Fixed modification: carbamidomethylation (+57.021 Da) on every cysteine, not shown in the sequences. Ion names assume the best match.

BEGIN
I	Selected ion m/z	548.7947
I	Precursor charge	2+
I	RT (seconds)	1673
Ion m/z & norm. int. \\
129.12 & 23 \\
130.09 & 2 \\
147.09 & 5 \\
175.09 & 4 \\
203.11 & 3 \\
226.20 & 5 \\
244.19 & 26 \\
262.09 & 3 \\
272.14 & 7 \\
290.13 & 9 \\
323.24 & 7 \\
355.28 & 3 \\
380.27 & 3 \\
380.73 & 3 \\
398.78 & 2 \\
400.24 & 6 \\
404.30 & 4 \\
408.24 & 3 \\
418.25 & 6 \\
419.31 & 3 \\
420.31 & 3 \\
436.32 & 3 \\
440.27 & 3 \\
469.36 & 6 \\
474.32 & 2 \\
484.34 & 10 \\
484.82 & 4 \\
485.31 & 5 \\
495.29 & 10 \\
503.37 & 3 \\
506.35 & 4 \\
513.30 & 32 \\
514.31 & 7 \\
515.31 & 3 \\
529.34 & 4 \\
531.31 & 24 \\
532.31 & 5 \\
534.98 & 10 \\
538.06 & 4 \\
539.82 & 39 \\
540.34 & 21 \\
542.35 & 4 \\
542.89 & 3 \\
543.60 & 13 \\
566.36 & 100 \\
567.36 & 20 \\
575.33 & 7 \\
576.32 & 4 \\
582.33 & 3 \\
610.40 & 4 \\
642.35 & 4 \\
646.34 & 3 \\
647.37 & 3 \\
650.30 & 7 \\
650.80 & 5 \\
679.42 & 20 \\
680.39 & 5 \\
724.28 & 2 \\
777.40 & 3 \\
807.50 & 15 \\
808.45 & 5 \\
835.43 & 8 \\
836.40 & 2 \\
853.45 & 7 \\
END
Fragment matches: y5+ (566.36); precursor-H2O++ (539.82); b4-H2O+ (513.30); y2+ (244.19); b4+ (531.31); y1-H2O+ (129.12); y5+ isotope (567.36); y6+ (679.42); y7+ (807.50); y8++ (484.34); b2+ (290.13); b7-H2O+ (835.43); b2-H2O+ (272.14); b7+ (853.45); y4+ (469.36); b3+ (418.25); b3-H2O+ (400.24); b4+ isotope (532.31); y6+ isotope (680.39); y2-H2O+ (226.20); y1+ (147.09); y7+ isotope (808.45); b5-H2O+ (610.40); y3-NH3+ (355.28); a2+ (262.09)
Assignment: ECKLPPQPK (99%)
Mods: only the fixed ones; Elemental formula: C48H81N13O14S; Calculated mass: 1095.5747 Da; Precursor error: +0.2 ppm; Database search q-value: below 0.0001; Organism: Homo sapiens; Observed mass: 1095.575 Da; Order taken from the database: P6-Q7

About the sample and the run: The sample derives from Homo sapiens. Proteins were digested with trypsin. How were the spectra acquired? On Orbitrap Fusion Lumos, using HCD. MS2 resolution: low (0.5 m/z tolerance).